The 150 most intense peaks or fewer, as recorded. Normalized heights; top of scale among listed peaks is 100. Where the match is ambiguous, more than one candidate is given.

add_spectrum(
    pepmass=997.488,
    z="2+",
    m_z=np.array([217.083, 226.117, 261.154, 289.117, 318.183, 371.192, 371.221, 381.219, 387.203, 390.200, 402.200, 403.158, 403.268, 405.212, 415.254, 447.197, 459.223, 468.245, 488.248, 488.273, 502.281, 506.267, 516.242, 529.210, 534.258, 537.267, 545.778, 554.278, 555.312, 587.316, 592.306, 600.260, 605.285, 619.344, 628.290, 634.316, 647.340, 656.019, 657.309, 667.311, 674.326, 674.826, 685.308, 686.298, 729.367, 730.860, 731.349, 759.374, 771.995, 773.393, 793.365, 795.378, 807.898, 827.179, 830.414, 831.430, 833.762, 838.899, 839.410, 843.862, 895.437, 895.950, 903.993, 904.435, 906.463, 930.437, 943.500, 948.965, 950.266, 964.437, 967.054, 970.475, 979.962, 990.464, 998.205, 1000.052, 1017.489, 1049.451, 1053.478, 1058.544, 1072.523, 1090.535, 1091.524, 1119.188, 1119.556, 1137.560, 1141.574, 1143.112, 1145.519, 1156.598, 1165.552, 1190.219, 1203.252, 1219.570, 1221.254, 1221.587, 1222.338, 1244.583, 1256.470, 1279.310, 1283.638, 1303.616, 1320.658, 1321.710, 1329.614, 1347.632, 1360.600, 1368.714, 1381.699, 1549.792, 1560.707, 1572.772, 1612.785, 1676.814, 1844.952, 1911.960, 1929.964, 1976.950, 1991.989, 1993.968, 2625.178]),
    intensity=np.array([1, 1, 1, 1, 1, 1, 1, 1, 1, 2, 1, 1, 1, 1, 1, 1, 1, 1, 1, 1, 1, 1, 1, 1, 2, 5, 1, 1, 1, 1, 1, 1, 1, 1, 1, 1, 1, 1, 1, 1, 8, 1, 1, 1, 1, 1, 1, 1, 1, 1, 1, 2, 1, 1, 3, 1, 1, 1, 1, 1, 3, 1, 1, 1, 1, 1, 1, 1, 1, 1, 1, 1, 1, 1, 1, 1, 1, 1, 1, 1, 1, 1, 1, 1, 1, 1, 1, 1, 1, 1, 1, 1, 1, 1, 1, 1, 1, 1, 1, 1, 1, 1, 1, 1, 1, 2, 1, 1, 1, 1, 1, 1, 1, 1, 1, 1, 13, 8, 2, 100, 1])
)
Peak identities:
261.154  y2
390.200  y3
537.267  y4
674.326  y5
773.393  y6
830.414  y7
943.500  y8
1090.535  y9
545.778  y9^2
1219.570  y10
1347.632  y11
730.860  y12^2
795.378  y13^2
1676.814  y14
838.899  y14^2
895.437  y15^2
318.183  b3
405.212  b4
534.258  b5
647.340  b6
904.435  b8
1221.587  b11
1320.658  b12
729.367  b13^2
657.309  y5-NH3
1072.523  y9-H2O
1283.638  y11-CH4SO
1329.614  y11-H2O
1612.785  y14-CH4SO
387.203  b4-H2O
516.242  b5-H2O
1303.616  b12-NH3
619.344  a6
1993.968  p
371.192  int ELQ
Top candidate: GFLSELQEM[+15.9949]LGVHFENK
Conf.: 99%
Other contenders: none found
PTMs: oxidation on M9; Chemical formula: C89H136N22O28S; Calculated mass: 1992.9615 Da; Cleavages seen: 14 of 16; Protein match: NIF3-like protein 1 (Nif3l1, Q9EQ80); Protein's organism: Mus musculus; Measured neutral mass: 1992.961 Da

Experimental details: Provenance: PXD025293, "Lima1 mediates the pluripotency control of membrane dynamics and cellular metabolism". Organism(s): Mus musculus. Sample details: treatment: proximity-dependent biotinylation of Lima1 interactors; extract: anti-biotin antibody enrichment of biotinylated peptides. The protein sample was treated with trypsin for digestion. MS used: timsTOF Pro. Processing: isotope clusters collapsed and converted to charge 1; other peaks left as measured.